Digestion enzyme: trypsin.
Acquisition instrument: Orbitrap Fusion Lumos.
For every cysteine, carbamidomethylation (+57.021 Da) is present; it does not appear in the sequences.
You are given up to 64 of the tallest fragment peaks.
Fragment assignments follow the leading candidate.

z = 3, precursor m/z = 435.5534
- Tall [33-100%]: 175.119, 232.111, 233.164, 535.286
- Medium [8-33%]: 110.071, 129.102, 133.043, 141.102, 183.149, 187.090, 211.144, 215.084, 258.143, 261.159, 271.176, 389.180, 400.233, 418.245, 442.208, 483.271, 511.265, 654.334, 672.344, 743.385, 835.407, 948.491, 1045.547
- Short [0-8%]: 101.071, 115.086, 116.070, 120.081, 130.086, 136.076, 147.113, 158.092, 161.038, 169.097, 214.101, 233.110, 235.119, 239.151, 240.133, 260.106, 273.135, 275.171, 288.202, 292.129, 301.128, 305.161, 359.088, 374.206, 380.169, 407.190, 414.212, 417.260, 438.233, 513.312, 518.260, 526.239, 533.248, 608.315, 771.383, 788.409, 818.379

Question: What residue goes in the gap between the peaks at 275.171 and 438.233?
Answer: Delta = 163.062; match: tyrosine (Y) (residue mass 163.063).

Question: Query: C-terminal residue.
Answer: It is lysine (K).

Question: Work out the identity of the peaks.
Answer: 147.113: y1 | 275.171: y2 | 438.233: y3 | 535.286: y4 | 672.344: y5 | 835.407: y6 | 948.491: y7 | 1045.547: y8 | 260.106: b2 | 129.102: y1-H2O | 130.086: y1-NH3 | 258.143: y2-NH3 | 518.260: y4-NH3 | 818.379: y6-NH3 | 133.043: a1 | 232.111: a2 | 183.149: internal PL-CO | 211.144: internal PL | 235.119: internal HP | 273.135: internal YH-CO | 292.129: internal YQ | 301.128: internal YH | 374.206: internal PLY | 389.180: internal PYQ | 414.212: internal LYH | 511.265: internal PLYH | 526.239: internal HPYQ | 608.315: internal PLYHP | 771.383: internal PLYHPY | 101.071: Imm-Q | 110.071: Imm-H | 136.076: Imm-Y

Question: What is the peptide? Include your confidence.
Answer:
1. CVPLYHPYQK - very high

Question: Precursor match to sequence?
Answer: Error in ppm: 0.0 (calculated m/z 435.5534).

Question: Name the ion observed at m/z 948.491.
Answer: mz=948.491; ion=y7; description=the last 7 residues (LYHPYQK), charge 1+

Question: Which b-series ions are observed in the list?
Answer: b2.